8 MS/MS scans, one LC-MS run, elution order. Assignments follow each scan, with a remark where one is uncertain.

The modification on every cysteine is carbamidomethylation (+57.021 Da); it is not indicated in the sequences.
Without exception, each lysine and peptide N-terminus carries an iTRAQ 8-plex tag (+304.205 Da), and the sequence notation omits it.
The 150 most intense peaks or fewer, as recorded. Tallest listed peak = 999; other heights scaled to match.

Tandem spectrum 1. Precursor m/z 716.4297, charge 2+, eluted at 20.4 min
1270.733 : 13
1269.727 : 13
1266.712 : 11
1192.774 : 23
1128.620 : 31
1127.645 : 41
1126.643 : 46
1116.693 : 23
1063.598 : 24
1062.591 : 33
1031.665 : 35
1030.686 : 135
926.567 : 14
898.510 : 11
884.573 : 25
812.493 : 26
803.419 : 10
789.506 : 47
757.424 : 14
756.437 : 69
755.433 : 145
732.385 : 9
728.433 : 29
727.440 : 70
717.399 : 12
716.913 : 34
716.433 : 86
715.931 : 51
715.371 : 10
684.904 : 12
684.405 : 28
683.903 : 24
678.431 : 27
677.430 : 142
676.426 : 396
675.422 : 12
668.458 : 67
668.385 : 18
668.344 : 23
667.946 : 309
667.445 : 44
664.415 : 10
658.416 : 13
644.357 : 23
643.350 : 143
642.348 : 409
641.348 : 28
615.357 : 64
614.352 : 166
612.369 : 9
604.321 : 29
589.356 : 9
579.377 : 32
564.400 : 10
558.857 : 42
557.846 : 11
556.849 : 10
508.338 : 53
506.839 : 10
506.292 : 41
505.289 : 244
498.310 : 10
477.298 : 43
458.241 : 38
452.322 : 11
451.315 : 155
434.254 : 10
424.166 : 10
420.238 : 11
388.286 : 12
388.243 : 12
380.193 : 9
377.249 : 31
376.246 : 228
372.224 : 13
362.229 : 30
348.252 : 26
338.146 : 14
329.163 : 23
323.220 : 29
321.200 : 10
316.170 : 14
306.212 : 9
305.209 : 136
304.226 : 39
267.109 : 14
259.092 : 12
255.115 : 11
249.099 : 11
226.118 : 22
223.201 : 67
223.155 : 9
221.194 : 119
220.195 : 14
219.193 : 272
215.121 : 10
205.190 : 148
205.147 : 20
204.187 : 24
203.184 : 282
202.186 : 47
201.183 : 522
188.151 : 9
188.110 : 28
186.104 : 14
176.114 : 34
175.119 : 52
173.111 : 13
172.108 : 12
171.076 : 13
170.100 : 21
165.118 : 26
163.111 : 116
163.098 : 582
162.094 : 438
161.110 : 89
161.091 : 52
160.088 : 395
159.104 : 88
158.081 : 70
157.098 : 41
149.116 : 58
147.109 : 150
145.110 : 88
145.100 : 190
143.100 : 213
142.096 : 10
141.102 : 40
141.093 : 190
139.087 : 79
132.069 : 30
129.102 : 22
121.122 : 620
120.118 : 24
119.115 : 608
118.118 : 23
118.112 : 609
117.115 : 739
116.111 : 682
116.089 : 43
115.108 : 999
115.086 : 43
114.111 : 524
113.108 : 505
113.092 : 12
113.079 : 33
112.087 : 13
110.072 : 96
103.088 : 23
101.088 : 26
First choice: AEHIPAGK isolated at M+1
Certainty: 99%
Close rivals: none
Theoretical neutral mass: 1429.8503 Da
Species: Homo sapiens
Measured neutral mass: 1430.845 Da (M+1 peak)
Order not shown by the fragments: none
Fragment matches: 451.315: y1, 508.338: y2, 579.377: y3, 676.426: y4, 789.506: y5, 926.567: y6, 376.246: b1, 505.289: b2, 642.348: b3, 755.433: b4, 658.416: y4-H2O, 348.252: a1, 477.298: a2, 614.352: a3, 727.440: a4, 715.931: parent^2+, 226.118: internal PAG, 380.193: internal EHI, 110.072: immonium H, 305.209: whole tag, 113.108: reporter, 114.111: reporter, 115.108: reporter, 116.111: reporter, 117.115: reporter, 118.112: reporter, 118.118: reporter, 119.115: reporter, 120.118: reporter, 121.122: reporter, 306.212: whole tag isotope, 377.249: b1 isotope, 452.322: y1 isotope, 506.292: b2 isotope, 615.357: a3 isotope, 643.350: b3 isotope, 644.357: b3 2nd isotope, 677.430: y4 isotope, 678.431: y4 2nd isotope, 716.433: parent^2+ isotope, 756.437: b4 isotope

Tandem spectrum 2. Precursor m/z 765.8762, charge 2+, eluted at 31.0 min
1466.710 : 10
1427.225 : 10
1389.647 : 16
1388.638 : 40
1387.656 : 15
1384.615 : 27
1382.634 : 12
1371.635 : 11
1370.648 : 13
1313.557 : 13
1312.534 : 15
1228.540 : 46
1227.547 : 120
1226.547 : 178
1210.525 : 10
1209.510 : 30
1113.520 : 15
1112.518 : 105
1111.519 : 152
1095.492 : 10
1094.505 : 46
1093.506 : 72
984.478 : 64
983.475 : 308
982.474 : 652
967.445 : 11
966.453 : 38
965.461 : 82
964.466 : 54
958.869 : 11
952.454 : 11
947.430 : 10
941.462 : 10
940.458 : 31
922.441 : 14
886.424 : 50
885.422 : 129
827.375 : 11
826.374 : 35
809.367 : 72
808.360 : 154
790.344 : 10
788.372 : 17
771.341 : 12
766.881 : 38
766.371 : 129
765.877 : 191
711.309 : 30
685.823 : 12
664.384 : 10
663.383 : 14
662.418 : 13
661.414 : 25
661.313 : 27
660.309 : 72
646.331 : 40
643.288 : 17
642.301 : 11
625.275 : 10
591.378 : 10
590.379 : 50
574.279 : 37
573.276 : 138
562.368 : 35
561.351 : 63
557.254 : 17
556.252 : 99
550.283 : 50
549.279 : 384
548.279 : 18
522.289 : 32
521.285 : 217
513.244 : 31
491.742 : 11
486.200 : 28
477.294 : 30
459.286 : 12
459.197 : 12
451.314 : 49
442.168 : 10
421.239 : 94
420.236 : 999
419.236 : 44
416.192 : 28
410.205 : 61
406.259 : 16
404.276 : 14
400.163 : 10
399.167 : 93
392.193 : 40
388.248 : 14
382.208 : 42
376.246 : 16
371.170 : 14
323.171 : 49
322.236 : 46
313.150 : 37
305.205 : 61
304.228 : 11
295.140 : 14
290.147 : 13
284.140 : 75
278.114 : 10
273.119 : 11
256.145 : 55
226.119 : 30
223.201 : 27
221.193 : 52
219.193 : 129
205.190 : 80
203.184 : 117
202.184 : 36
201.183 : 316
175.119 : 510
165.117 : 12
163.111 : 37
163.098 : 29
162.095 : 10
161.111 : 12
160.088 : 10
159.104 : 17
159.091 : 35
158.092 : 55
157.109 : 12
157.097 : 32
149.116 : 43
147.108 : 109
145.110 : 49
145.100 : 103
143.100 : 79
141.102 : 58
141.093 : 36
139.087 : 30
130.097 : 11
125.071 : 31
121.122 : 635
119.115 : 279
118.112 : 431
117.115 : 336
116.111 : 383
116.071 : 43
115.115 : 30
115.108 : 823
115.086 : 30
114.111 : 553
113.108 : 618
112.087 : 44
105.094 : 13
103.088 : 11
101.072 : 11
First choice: DEPPQSPWDR
Certainty: 99%
Close rivals: none
Theoretical neutral mass: 1529.7417 Da
Error: -2.5 ppm
Species: Homo sapiens
Measured neutral mass: 1529.738 Da
Peptide ends: one end was not made by the enzyme
Order not shown by the fragments: P7-W8
Fragment matches: 175.119: y1, 290.147: y2, 573.276: y4, 660.309: y5, 788.372: y6, 885.422: y7, 982.474: y8, 491.742: y8^2+, 1111.519: y9, 556.252: y9^2+, 420.236: b1, 549.279: b2, 646.331: b3, 157.109: y1-H2O, 158.092: y1-NH3, 273.119: y2-NH3, 459.197: y3-NH3, 642.301: y5-H2O, 643.288: y5-NH3, 771.341: y6-NH3, 964.466: y8-H2O, 965.461: y8-NH3, 1093.506: y9-H2O, 940.458: b6-H2O, 521.285: a2, 765.877: parent^2+, 226.119: internal PQ, 256.145: internal PW-CO, 284.140: internal PW, 295.140: internal PQS-H2O, 313.150: internal PQS, 323.171: internal PPQ, 371.170: internal SPW, 399.167: internal PWD, 410.205: internal PPQS, 486.200: internal SPWD, 711.309: internal PQSPWD, 101.072: immonium Q, 112.087: immonium R-NH3, 159.091: immonium W, 113.108: reporter, 114.111: reporter, 115.108: reporter, 115.115: reporter, 116.111: reporter, 117.115: reporter, 118.112: reporter, 119.115: reporter, 121.122: reporter, 421.239: b1 isotope, 522.289: a2 isotope, 550.283: b2 isotope, 574.279: y4 isotope, 661.313: y5 isotope, 886.424: y7 isotope, 941.462: b6-H2O isotope, 983.475: y8 isotope, 984.478: y8 2nd isotope, 1094.505: y9-H2O isotope, 1112.518: y9 isotope, 1113.520: y9 2nd isotope

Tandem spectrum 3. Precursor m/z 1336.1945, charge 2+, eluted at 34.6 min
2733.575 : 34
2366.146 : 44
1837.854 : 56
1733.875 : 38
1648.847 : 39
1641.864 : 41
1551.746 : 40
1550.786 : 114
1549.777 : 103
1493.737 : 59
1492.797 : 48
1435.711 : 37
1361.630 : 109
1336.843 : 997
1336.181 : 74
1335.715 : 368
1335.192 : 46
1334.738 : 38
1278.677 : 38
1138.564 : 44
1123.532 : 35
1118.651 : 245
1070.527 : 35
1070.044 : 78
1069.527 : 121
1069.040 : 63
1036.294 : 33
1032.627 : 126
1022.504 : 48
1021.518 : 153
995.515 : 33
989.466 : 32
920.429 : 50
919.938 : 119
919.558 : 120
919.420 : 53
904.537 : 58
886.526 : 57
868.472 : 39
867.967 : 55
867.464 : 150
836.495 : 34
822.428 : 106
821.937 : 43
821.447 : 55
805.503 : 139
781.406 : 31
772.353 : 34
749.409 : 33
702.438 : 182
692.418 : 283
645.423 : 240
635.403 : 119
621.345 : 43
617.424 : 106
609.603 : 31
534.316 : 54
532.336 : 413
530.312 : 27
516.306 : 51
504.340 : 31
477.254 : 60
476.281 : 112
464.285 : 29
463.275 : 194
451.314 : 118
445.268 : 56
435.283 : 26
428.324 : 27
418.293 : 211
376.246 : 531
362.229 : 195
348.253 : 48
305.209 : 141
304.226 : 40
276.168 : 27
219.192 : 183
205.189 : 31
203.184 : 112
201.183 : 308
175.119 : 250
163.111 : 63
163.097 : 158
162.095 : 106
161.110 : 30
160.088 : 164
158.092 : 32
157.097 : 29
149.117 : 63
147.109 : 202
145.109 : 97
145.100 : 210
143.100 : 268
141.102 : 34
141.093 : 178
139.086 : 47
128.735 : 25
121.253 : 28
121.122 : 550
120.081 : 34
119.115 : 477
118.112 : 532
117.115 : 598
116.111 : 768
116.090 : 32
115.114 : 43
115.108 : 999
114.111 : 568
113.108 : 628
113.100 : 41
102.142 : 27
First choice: ASASGSGAQVGGPISSGSSASSVTVTR isolated at M+2
Certainty: 99%
Close rivals: none
Theoretical neutral mass: 2668.3571 Da
Species: Homo sapiens
Measured neutral mass: 2670.374 Da (M+2 peak)
Order not shown by the fragments: G5-G7, A8-Q9, P13-S15, S16-A20, S21-V23, T24-V25
Fragment matches: 175.119: y1, 276.168: y2, 476.281: y4, 749.409: y7, 1138.564: y12, 1435.711: y15, 1549.777: y17, 1648.847: y18, 376.246: b1, 463.275: b2, 534.316: b3, 621.345: b4, 822.428: b7, 1021.518: b9, 158.092: y1-NH3, 445.268: b2-H2O, 516.306: b3-H2O, 348.253: a1, 435.283: a2, 305.209: whole tag, 113.108: reporter, 114.111: reporter, 115.108: reporter, 115.114: reporter, 116.111: reporter, 117.115: reporter, 118.112: reporter, 119.115: reporter, 121.122: reporter, 1550.786: y17 isotope

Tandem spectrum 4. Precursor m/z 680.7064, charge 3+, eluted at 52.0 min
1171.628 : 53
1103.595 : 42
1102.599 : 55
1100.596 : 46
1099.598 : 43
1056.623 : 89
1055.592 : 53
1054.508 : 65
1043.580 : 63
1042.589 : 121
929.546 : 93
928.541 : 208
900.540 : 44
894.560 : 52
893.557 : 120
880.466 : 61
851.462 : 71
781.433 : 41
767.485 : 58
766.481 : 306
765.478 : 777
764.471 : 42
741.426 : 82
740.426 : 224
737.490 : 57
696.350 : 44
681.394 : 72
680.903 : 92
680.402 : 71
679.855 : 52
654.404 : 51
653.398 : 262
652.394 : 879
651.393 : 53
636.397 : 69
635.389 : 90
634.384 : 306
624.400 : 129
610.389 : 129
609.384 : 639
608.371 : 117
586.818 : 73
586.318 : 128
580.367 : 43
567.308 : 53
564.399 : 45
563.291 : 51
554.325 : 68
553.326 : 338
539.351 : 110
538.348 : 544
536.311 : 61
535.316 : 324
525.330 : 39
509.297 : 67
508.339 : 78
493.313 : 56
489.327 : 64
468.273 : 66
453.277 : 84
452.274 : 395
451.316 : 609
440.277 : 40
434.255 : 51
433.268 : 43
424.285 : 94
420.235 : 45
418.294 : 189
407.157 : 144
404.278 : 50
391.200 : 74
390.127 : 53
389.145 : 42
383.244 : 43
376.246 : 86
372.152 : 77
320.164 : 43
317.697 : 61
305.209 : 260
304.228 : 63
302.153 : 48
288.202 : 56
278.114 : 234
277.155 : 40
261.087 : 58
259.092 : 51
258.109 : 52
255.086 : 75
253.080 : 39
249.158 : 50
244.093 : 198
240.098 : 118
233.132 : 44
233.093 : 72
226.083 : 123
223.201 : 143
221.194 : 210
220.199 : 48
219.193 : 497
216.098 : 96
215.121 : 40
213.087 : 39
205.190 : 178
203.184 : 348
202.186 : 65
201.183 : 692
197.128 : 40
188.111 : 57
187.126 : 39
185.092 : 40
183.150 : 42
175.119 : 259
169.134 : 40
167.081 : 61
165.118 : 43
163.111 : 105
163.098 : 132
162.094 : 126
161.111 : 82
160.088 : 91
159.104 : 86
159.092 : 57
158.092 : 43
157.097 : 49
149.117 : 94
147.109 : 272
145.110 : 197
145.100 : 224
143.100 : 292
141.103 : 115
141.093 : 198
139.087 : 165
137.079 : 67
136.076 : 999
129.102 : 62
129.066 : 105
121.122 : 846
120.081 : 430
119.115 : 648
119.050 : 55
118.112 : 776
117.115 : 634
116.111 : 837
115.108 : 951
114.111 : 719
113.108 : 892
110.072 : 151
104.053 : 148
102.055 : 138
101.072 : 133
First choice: FTVIYNEQMASK isolated at M+1
Certainty: 99%
Close rivals: none
Theoretical neutral mass: 2038.1019 Da
Species: Homo sapiens
Measured neutral mass: 2039.097 Da (M+1 peak)
Order not shown by the fragments: none
Fragment matches: 451.316: y1, 538.348: y2, 609.384: y3, 740.426: y4, 452.274: b1, 553.326: b2, 652.394: b3, 765.478: b4, 928.541: b5, 1042.589: b6, 1171.628: b7, 851.462: y5-NH3, 535.316: b2-H2O, 634.384: b3-H2O, 424.285: a1, 525.330: a2, 624.400: a3, 900.540: a5, 216.098: internal NE-CO, 226.083: internal NE-H2O, 240.098: internal EQ-H2O, 244.093: internal NE, 249.158: internal IY-CO, 258.109: internal EQ, 277.155: internal IY, 278.114: internal YN, 372.152: internal NEQ, 389.145: internal EQM, 407.157: internal YNE, 101.072: immonium Q, 102.055: immonium E, 104.053: immonium M, 136.076: immonium Y, 305.209: whole tag, 113.108: reporter, 114.111: reporter, 115.108: reporter, 116.111: reporter, 117.115: reporter, 118.112: reporter, 119.115: reporter, 121.122: reporter, 137.079: immonium Y isotope, 453.277: b1 isotope, 539.351: y2 isotope, 554.325: b2 isotope, 610.389: y3 isotope, 635.389: b3-H2O isotope, 636.397: b3-H2O 2nd isotope, 653.398: b3 isotope, 654.404: b3 2nd isotope, 741.426: y4 isotope, 766.481: b4 isotope, 767.485: b4 2nd isotope, 929.546: b5 isotope

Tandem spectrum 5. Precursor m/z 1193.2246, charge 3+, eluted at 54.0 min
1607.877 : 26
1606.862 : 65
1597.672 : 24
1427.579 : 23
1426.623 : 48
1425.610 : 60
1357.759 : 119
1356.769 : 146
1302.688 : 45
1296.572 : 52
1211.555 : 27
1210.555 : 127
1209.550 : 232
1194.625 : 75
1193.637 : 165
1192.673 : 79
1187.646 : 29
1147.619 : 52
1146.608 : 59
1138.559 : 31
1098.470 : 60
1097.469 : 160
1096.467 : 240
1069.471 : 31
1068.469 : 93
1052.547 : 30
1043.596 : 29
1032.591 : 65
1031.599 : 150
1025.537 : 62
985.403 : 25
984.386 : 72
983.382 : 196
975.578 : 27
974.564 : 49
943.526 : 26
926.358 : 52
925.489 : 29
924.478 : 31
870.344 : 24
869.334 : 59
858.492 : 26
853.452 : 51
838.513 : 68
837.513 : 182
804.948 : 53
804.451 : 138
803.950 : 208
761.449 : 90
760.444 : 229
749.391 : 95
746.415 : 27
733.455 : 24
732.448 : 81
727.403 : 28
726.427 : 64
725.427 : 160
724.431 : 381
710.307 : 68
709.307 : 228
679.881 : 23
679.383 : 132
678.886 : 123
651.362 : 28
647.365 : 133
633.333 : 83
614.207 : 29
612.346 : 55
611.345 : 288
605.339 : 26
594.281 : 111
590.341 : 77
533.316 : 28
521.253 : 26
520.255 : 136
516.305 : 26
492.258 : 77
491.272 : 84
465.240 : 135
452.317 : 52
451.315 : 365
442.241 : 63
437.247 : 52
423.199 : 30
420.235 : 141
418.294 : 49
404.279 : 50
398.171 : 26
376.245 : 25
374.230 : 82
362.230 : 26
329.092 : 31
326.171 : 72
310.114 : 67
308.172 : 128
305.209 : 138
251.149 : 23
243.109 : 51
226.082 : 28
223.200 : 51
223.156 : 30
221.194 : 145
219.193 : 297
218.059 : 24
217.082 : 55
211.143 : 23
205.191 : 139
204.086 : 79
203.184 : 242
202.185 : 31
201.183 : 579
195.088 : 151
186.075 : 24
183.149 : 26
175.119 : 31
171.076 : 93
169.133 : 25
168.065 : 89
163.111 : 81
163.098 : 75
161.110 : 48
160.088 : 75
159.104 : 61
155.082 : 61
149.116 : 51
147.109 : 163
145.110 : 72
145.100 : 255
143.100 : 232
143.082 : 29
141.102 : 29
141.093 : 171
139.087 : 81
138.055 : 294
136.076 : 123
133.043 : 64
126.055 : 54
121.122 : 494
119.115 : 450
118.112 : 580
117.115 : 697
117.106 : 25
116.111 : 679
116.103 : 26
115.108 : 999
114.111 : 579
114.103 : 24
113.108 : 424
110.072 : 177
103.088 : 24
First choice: CEDCGGLLSEGDNQGCYPLDGHILCK isolated at M+2
Certainty: 95%
Close rivals: none
Theoretical neutral mass: 3574.6410 Da
Species: Homo sapiens
Measured neutral mass: 3576.652 Da (M+2 peak)
Order not shown by the fragments: G11-D12, N13-Y17, P18-L19
Fragment matches: 451.315: y1, 611.345: y2, 724.431: y3, 837.513: y4, 974.564: y5, 1031.599: y6, 516.305: y6^2+, 1146.608: y7, 1356.769: y9, 678.886: y9^2+, 465.240: b1, 594.281: b2, 709.307: b3, 869.334: b4, 926.358: b5, 983.382: b6, 1096.467: b7, 1209.550: b8, 1296.572: b9, 1425.610: b10, 1597.672: b12, 437.247: a1, 1068.469: a7, 308.172: internal GHI, 310.114: internal DGH, 326.171: internal PLD, 423.199: internal LDGH, 633.333: internal PLDGHI, 110.072: immonium H, 133.043: immonium C(cam), 136.076: immonium Y, 305.209: whole tag, 113.108: reporter, 114.103: reporter, 114.111: reporter, 115.108: reporter, 116.103: reporter, 116.111: reporter, 117.106: reporter, 117.115: reporter, 118.112: reporter, 119.115: reporter, 121.122: reporter, 452.317: y1 isotope, 612.346: y2 isotope, 679.383: y9^2+ isotope, 679.881: y9^2+ 2nd isotope, 710.307: b3 isotope, 838.513: y4 isotope, 870.344: b4 isotope, 984.386: b6 isotope, 1069.471: a7 isotope, 1097.469: b7 isotope, 1098.470: b7 2nd isotope, 1147.619: y7 isotope, 1210.555: b8 isotope, 1211.555: b8 2nd isotope, 1426.623: b10 isotope

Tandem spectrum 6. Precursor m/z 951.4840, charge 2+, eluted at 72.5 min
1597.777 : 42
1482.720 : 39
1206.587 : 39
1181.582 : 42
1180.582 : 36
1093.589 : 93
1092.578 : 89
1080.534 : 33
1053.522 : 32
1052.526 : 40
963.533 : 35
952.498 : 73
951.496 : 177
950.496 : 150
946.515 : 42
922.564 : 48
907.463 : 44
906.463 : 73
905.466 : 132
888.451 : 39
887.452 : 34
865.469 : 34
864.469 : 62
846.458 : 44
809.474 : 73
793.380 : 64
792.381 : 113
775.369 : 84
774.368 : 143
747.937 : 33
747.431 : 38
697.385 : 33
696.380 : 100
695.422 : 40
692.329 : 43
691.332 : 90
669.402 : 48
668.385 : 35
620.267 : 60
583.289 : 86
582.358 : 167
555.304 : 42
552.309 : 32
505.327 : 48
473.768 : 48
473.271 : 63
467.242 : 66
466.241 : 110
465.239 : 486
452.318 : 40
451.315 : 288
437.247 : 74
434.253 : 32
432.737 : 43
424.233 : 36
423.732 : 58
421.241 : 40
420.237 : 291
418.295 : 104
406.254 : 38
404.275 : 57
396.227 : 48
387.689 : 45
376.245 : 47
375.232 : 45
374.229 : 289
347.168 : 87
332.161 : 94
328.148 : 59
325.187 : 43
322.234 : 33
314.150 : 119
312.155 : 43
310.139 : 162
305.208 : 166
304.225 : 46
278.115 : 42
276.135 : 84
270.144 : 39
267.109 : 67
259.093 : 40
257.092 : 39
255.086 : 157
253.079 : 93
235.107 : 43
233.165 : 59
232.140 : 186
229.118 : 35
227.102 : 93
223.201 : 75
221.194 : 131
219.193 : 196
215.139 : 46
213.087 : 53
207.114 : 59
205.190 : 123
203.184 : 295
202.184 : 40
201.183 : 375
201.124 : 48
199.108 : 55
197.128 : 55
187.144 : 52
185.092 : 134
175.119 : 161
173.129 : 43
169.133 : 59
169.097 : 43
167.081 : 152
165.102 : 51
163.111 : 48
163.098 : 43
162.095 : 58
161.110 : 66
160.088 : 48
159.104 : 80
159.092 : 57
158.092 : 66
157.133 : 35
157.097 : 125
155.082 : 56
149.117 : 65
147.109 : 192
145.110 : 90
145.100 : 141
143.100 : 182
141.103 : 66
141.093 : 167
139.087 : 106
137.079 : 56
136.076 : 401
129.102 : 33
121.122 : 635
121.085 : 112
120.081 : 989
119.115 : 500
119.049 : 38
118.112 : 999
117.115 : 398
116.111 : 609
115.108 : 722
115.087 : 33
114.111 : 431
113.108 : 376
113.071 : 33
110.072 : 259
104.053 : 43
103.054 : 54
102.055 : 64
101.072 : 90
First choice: DYLLLVMEGTDDGR isolated at M+1
Certainty: 85%
Close rivals: none
Theoretical neutral mass: 1899.9555 Da
Species: Homo sapiens
Measured neutral mass: 1900.953 Da (M+1 peak)
Order not shown by the fragments: Y2-L3, V6-E8, G9-D11
Fragment matches: 175.119: y1, 232.140: y2, 347.168: y3, 620.267: y6, 420.237: b1, 696.380: b3, 809.474: b4, 922.564: b5, 158.092: y1-NH3, 555.304: a2, 668.385: a3, 102.055: immonium E, 104.053: immonium M, 136.076: immonium Y, 113.108: reporter, 114.111: reporter, 115.108: reporter, 116.111: reporter, 117.115: reporter, 118.112: reporter, 119.115: reporter, 121.122: reporter, 137.079: immonium Y isotope, 421.241: b1 isotope, 697.385: b3 isotope

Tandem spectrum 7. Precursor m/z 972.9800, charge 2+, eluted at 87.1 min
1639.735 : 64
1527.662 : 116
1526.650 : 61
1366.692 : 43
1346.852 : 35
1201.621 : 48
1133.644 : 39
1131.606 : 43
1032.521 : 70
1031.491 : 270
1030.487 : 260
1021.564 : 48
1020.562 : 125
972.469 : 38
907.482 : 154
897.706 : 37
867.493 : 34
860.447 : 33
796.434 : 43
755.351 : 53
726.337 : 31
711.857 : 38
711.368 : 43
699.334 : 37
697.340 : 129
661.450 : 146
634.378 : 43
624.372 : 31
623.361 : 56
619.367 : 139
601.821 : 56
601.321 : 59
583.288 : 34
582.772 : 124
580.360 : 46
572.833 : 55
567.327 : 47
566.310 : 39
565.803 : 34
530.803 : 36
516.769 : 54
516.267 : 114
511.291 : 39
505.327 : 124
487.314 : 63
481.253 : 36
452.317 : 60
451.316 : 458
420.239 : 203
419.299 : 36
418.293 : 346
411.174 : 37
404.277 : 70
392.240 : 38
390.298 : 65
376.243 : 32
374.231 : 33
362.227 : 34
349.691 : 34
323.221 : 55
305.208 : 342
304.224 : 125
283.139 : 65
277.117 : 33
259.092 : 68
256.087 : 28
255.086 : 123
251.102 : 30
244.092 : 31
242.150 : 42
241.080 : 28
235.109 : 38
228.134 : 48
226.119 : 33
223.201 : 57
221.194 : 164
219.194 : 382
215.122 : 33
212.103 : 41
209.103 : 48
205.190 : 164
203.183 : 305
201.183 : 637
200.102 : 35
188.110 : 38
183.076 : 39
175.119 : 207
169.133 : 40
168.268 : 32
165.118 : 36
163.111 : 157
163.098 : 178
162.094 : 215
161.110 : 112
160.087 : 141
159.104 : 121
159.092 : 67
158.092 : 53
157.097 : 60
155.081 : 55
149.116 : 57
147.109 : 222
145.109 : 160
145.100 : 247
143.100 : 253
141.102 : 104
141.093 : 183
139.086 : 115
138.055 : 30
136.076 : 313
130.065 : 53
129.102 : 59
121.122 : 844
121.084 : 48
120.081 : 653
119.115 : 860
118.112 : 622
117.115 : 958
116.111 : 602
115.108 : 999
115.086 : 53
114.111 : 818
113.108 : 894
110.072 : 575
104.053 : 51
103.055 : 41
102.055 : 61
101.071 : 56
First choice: ISFFDGFEGGFNFR isolated at M+1
Certainty: 70%
Close rivals: none
Measured neutral mass: 1943.945 Da (M+1 peak)
Fragment matches: 175.119: y1, 583.288: y4, 697.340: y6, 1030.487: y9, 1526.650: y13, 418.293: b1, 505.327: b2, 158.092: y1-NH3, 487.314: b2-H2O, 634.378: b3-H2O, 390.298: a1, 102.055: immonium E, 113.108: reporter, 114.111: reporter, 115.108: reporter, 116.111: reporter, 117.115: reporter, 118.112: reporter, 119.115: reporter, 121.122: reporter, 419.299: b1 isotope, 1031.491: y9 isotope, 1527.662: y13 isotope

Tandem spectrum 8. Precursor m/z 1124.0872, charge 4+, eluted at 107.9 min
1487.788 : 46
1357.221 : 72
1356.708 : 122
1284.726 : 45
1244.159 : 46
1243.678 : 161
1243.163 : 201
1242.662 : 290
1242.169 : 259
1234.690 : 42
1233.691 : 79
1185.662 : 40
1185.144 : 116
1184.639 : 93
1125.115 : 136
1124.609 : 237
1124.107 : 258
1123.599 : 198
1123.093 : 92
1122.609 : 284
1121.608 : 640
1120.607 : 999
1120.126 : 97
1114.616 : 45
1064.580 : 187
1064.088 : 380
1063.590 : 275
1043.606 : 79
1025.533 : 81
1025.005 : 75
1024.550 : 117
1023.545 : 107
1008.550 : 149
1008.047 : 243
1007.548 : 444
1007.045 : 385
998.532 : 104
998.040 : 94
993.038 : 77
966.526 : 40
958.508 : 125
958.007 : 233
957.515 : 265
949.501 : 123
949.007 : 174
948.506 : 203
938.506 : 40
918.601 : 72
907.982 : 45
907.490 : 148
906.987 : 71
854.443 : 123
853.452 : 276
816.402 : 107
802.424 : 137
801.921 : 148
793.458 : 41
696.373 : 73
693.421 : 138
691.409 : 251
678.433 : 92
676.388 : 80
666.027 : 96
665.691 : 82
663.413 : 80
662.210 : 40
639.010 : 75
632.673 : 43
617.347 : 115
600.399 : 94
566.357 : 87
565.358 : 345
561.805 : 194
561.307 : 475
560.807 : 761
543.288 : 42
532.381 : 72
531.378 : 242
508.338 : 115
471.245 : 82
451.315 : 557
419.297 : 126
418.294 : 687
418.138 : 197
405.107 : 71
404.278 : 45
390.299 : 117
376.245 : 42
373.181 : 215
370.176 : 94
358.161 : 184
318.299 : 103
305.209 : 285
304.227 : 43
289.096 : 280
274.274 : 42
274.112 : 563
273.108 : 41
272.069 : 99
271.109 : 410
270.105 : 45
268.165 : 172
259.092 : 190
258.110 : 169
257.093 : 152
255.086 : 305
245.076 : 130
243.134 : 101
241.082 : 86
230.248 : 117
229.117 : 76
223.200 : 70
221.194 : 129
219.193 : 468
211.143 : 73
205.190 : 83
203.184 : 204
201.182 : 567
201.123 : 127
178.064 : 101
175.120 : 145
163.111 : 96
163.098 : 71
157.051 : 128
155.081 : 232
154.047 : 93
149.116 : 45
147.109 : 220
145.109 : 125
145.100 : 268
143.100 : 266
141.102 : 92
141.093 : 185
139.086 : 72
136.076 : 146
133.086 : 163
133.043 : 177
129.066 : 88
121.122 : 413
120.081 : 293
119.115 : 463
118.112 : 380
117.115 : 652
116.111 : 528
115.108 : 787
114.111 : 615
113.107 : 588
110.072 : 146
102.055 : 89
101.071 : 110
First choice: ILCPGGEGFRPNPITVILEDIDECQELPGLCQGGK isolated at M+3
Certainty: 95%
Close rivals: none
Theoretical neutral mass: 4489.2905 Da
Species: Homo sapiens
Measured neutral mass: 4492.320 Da (M+3 peak)
Order not shown by the fragments: P4-R10, P11-N12, P13-I14, I21-E26
Fragment matches: 451.315: y1, 508.338: y2, 565.358: y3, 693.421: y4, 853.452: y5, 966.526: y6, 1023.545: y7, 1120.607: y8, 560.807: y8^2+, 1233.691: y9, 617.347: y9^2+, 418.294: b1, 531.378: b2, 691.409: b3, 696.373: b10^2+, 801.921: b12^2+, 906.987: b14^2+, 957.515: b15^2+, 1007.045: b16^2+, 1063.590: b17^2+, 1120.126: b18^2+, 1184.639: b19^2+, 1242.169: b20^2+, 676.388: y4-NH3, 948.506: b15-H2O^2+, 998.040: b16-H2O^2+, 390.299: a1, 663.413: a3, 268.165: internal LPG, 358.161: internal LED, 405.107: internal DEC, 418.138: internal ECQ, 471.245: internal ILED, 101.071: immonium Q, 102.055: immonium E, 133.043: immonium C(cam), 305.209: whole tag, 113.107: reporter, 114.111: reporter, 115.108: reporter, 116.111: reporter, 117.115: reporter, 118.112: reporter, 119.115: reporter, 121.122: reporter, 419.297: b1 isotope, 532.381: b2 isotope, 561.307: y8^2+ isotope, 561.805: y8^2+ 2nd isotope, 566.357: y3 isotope, 802.424: b12^2+ isotope, 907.490: b14^2+ isotope, 949.007: b15-H2O^2+ isotope, 949.501: b15-H2O^2+ 2nd isotope, 1007.548: b16^2+ isotope, 1008.047: b16^2+ 2nd isotope, 1008.550: b16^2+ 3rd isotope, 1024.550: y7 isotope, 1064.088: b17^2+ isotope, 1121.608: y8 isotope, 1122.609: y8 2nd isotope, 1185.144: b19^2+ isotope, 1234.690: y9 isotope, 1242.662: b20^2+ isotope, 1243.163: b20^2+ 2nd isotope

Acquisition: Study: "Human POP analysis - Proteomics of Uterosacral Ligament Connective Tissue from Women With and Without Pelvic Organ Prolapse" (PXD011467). Sample species: Homo sapiens. Sample conditions: material: uterosacral ligament connective tissue. Proteins were digested with trypsin. Spectrometer: Q Exactive.